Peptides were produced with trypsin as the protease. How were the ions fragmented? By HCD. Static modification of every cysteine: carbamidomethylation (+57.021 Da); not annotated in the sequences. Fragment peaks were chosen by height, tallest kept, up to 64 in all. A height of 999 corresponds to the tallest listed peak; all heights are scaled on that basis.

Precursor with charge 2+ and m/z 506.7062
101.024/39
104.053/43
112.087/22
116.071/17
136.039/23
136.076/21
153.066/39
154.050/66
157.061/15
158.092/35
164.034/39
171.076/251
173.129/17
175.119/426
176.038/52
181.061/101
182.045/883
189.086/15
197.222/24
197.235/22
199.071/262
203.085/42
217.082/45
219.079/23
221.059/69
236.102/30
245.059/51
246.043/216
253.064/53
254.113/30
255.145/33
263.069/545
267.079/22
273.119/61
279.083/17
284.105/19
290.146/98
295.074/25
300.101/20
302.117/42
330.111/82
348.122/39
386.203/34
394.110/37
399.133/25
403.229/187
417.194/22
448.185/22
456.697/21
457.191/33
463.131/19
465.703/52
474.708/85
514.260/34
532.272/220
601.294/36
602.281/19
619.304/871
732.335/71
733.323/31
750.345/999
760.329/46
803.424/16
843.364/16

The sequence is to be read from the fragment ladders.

For the precursor at m/z 506.7062 in charge state 2+, the neutral mass is 1011.398 Da.

y series, C-terminal end first, starting from the mass of water plus a proton (19.018):
y1 175.119: +156.101 = R
y2 290.146: +115.027 = D
y3 403.229: +113.083 = L/I
y4 532.272: +129.043 = E
y5 619.304: +87.032 = S
y6 750.345: +131.041 = M
Last y ion to whole peptide (MH+): 262.06 = a gap (could be D + M(+15.99), in either order)

Here is the b series, read from the N-terminus and starting from a proton (1.007):
b2 263.069: +262.062 = a gap (could be D + M(+15.99), or M + M, in either order)
b3 394.110: +131.041 = M

Sequence with mass gaps: <gap 262.062>MSELDR. Leu and Ile weigh the same, so both are written L.

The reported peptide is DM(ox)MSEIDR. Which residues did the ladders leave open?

262.062 = DM(ox) (calculated 262.062)
Its calculated mass is 1011.400 Da, and the precursor gives 1011.398.

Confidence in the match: 99%
Assigned peaks: y1 +R 175.119, y2 +D 290.146, y3 +I 403.229, y4 +E 532.272, y5 +S 619.304, y6 +M 750.345, b2 +DM(ox) 263.069, b3 +M 394.110, y1-NH3 158.092, y2-NH3 273.119, y3-NH3 386.203, y4-H2O 514.260, y5-H2O 601.294, y5-NH3 602.281, y6-H2O 732.335, y6-NH3 733.323, b2-CH4SO 199.071, b2-H2O 245.059, b3-CH4SO 330.111, b4-H2O 463.131, p-CH4SO++ 474.708, internal SE-CO 189.086, internal SE 217.082, internal MS 219.079, internal M(ox)M 279.083, internal MSE 348.122, immonium M 104.053, immonium R-NH3 112.087